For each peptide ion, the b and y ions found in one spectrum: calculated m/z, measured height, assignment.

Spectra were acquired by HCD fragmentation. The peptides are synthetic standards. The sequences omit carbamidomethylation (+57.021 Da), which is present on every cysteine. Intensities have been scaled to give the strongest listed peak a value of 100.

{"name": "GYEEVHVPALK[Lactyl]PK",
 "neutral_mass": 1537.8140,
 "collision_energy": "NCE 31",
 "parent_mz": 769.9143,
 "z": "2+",
 "moz": [147.113, 244.166, 350.135, 444.282, 456.217, 479.177, 481.295, 530.829, 578.246, 595.351, 628.403, 659.872, 715.305, 725.456, 814.373, 824.524, 961.583, 982.463, 1060.651, 1095.547, 1189.694, 1295.663],
 "rel_int": [51.4, 84.6, 33.5, 25.6, 3.1, 20.4, 17.6, 4.7, 17.3, 17.5, 2.3, 4.1, 29.8, 100.0, 56.3, 16.7, 26.7, 3.6, 10.4, 8.5, 6.5, 10.8],
 "label": ["y1", "y2", "b3", "y3", "b8++", "b4", "y8++", "y9++", "b5", "y10++", "y5", "y11++", "b6", "y6", "b7", "y7", "y8", "b9", "y9", "b10", "y10", "b11"]}

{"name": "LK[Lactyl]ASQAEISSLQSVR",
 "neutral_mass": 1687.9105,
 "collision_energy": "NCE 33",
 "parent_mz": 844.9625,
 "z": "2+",
 "moz": [175.119, 274.187, 314.207, 361.219, 385.245, 489.278, 600.335, 602.362, 689.394, 776.426, 889.510, 1000.531, 1018.553, 1089.590, 1200.647, 1217.648, 1304.680, 1375.718],
 "rel_int": [21.4, 2.0, 53.6, 6.7, 27.1, 6.0, 3.9, 5.3, 12.2, 32.7, 29.3, 2.9, 34.4, 52.3, 9.1, 20.1, 58.2, 100.0],
 "label": ["y1", "y2", "b2", "y3", "b3", "y4", "b5", "y5", "y6", "y7", "y8", "b9", "y9", "y10", "b11", "y11", "y12", "y13"]}

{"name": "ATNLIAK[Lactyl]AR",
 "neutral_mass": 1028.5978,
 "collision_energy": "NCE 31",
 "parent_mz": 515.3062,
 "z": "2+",
 "moz": [173.092, 175.119, 246.156, 287.135, 315.700, 400.219, 446.272, 513.303, 517.309, 630.393, 743.477, 855.493, 857.520, 958.568],
 "rel_int": [6.5, 100.0, 4.1, 19.6, 0.9, 42.4, 7.6, 1.6, 29.7, 29.1, 12.9, 0.6, 8.3, 0.8],
 "label": ["b2", "y1", "y2", "b3", "y5++", "b4", "y3", "b5", "y4", "y5", "y6", "b8", "y7", "y8"]}

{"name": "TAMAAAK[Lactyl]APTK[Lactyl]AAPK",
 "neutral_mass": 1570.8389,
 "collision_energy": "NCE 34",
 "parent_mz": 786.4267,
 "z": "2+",
 "moz": [147.113, 173.092, 244.166, 304.133, 315.203, 375.170, 386.240, 446.207, 517.244, 687.404, 717.360, 784.456, 855.493, 1055.609, 1126.647, 1197.684, 1268.721],
 "rel_int": [9.5, 31.1, 27.4, 26.5, 12.2, 14.6, 12.9, 11.6, 6.4, 6.4, 4.8, 100.0, 84.0, 45.1, 53.5, 39.0, 15.8],
 "label": ["y1", "b2", "y2", "b3", "y3", "b4", "y4", "b5", "b6", "y6", "b7", "y7", "y8", "y9", "y10", "y11", "y12"]}

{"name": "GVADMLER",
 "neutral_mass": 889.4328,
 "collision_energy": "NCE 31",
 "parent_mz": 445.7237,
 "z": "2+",
 "moz": [157.097, 175.119, 228.134, 274.647, 304.162, 343.161, 417.213, 417.246, 474.202, 548.286, 663.313, 716.328, 734.350],
 "rel_int": [58.9, 22.2, 5.6, 1.7, 4.7, 4.2, 0.5, 13.6, 1.9, 38.9, 31.1, 2.0, 100.0],
 "label": ["b2", "y1", "b3", "y4++", "y2", "b4", "y7++", "y3", "b5", "y4", "y5", "b7", "y6"]}

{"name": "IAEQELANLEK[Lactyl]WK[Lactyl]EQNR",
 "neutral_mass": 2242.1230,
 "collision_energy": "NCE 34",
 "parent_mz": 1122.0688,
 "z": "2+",
 "moz": [175.119, 185.128, 546.263, 746.379, 932.458, 1132.575, 1261.617, 1374.701, 1488.744, 1559.781],
 "rel_int": [100.0, 41.6, 51.3, 36.2, 60.3, 62.7, 57.2, 44.6, 37.2, 70.4],
 "label": ["y1", "b2", "y4", "y5", "y6", "y7", "y8", "y9", "y10", "y11"]}

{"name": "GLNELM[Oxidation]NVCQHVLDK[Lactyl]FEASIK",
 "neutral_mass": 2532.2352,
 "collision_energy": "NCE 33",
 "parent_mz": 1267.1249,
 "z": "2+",
 "moz": [147.113, 171.113, 260.197, 285.156, 347.229, 414.198, 418.266, 547.309, 694.377, 1009.520],
 "rel_int": [89.7, 82.0, 86.3, 36.6, 98.3, 71.7, 97.8, 59.2, 100.0, 56.3],
 "label": ["y1", "b2", "y2", "b3", "y3", "b4", "y4", "y5", "y6", "y8"]}